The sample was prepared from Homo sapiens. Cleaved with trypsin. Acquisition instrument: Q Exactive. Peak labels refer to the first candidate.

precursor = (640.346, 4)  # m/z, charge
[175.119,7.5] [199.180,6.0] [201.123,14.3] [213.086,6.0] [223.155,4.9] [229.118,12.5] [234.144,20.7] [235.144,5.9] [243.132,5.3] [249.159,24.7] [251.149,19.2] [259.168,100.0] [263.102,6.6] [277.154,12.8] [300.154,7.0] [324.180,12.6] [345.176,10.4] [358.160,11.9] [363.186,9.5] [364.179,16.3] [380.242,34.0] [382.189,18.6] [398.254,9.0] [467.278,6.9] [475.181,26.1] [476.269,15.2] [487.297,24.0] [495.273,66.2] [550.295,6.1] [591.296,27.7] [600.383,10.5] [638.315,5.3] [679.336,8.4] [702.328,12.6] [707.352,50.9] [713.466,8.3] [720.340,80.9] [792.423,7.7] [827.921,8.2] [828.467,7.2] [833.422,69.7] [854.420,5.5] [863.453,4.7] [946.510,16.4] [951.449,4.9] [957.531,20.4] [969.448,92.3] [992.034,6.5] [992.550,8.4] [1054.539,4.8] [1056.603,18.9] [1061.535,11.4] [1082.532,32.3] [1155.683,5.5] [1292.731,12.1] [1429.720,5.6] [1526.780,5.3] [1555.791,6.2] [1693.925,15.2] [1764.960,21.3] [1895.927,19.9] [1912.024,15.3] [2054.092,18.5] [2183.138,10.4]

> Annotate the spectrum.
175.12,y1
249.16,a2
277.15,b2
300.15,internal VEA
345.18,internal ESK
358.16,internal EDL
487.30,y4
600.38,y5
713.47,y6
957.53,y8
992.03,y18^2+
1056.60,y9
1292.73,y11
1693.93,y15
1764.96,y16
1912.02,y17
2054.09,y19
2183.14,y20

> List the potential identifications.
- LYVEAAFAGESKHVVEDLIAQIR (confidence 0.99)